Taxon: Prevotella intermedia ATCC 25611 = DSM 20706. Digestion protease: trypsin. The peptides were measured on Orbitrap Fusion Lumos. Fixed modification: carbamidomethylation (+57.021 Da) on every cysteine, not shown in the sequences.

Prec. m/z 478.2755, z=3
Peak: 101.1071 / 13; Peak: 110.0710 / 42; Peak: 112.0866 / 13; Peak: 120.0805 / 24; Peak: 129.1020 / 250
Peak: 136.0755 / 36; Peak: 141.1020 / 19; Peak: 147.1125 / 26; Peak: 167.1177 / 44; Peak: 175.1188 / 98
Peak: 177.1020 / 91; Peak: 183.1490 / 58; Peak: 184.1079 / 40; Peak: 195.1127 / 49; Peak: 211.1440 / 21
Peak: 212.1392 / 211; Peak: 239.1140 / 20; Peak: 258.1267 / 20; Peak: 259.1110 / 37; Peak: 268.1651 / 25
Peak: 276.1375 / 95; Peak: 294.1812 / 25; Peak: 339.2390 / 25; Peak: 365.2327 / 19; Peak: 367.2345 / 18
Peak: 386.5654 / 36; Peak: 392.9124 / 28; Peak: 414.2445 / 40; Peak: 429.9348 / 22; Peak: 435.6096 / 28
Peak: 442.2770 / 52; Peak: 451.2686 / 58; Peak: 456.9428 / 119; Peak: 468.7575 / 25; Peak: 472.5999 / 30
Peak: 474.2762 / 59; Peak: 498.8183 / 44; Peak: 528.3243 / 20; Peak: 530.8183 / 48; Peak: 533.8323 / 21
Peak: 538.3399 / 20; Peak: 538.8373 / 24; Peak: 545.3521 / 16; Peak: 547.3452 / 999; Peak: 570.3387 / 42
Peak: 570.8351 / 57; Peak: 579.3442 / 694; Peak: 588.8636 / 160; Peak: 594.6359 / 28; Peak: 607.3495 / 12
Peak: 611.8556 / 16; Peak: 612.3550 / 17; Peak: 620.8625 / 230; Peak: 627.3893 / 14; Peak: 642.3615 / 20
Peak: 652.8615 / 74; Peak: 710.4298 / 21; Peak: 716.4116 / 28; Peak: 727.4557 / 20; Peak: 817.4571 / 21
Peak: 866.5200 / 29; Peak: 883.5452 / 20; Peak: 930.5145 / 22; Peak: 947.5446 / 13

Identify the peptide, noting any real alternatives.
1. KM(ox)PIGVM(ox)VTLRR - 99%

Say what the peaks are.
a1 101.1071 | immonium R-NH3 112.0866 | y1 175.1188 | b2-CH4SO 212.1392 | b2-H2O 258.1267 | b2-NH3 259.1110 | internal PIG 268.1651 | b2 276.1375 | internal PIGV 367.2345 | y10^3 386.5654 | y8-CH4SO^2 442.2770 | prec-CH4SO^3 456.9428 | prec-NH3^3 472.5999 | y8^2 474.2762 | y9-CH4SO^2 498.8183 | y4-NH3 528.3243 | y9^2 530.8183 | y4 545.3521 | y10-CH4SO^2 547.3452 | y10-H2O^2 570.3387 | y10-NH3^2 570.8351 | y10^2 579.3442 | y11-CH4SO^2 620.8625 | y5-NH3 627.3893 | b6 642.3615 | y11^2 652.8615 | y6-CH4SO 727.4557 | y8-CH4SO 883.5452 | y8-NH3 930.5145 | y8 947.5446